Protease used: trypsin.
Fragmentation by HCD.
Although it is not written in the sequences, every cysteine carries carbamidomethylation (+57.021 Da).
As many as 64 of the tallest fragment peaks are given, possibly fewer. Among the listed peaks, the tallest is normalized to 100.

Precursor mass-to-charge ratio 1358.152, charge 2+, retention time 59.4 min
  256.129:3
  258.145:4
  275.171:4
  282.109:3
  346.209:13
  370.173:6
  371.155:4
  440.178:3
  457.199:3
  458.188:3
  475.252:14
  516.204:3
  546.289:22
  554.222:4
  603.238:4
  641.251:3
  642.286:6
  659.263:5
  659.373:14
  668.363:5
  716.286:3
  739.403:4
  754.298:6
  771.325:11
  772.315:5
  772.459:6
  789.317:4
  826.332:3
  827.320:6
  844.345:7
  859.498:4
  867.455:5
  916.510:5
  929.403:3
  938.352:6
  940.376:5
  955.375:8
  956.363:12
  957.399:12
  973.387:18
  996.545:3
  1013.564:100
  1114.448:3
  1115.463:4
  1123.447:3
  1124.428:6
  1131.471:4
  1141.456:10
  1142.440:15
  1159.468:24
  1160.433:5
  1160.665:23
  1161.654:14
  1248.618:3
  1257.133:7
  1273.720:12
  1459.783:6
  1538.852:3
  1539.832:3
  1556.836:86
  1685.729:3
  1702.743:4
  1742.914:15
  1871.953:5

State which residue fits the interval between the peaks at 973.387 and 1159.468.
Observed difference: 186.081. Matching residue: tryptophan (W). Residue mass: 186.079.

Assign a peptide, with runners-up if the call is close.
DSPASNSGQEWPGELFPGSLLAEAQK
Match confidence: high, 99%

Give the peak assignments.
1013.56 y10, 1556.84 y15, 1159.47 b11, 546.29 y5, 973.39 b10, 1142.44 b11-NH3, 1742.91 y16, 475.25 y4, 659.37 y6, 346.21 y3, 1273.72 y12, 956.36 b10-NH3, 1141.46 b11-H2O, 955.38 b10-H2O, 1257.13 y24++, 844.35 b9, 772.46 y7, 1459.78 y14, 827.32 b9-NH3, 370.17 int PASN, 916.51 y9, 659.26 b7, 1871.95 y17, 258.15 y2-NH3, 275.17 y2, 554.22 b6-H2O, 859.50 y8, 1131.47 a11, 371.16 b4, 1702.74 b16, 256.13 int SPA, 440.18 b5-H2O, 458.19 b5, 826.33 b9-H2O, 282.11 b3-H2O, 1248.62 y24-NH3++, 641.25 b7-H2O, 996.55 y10-NH3, 716.29 b8

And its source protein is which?
Protein transport protein Sec16B (SEC16B, Q96JE7), residues 187 to 212.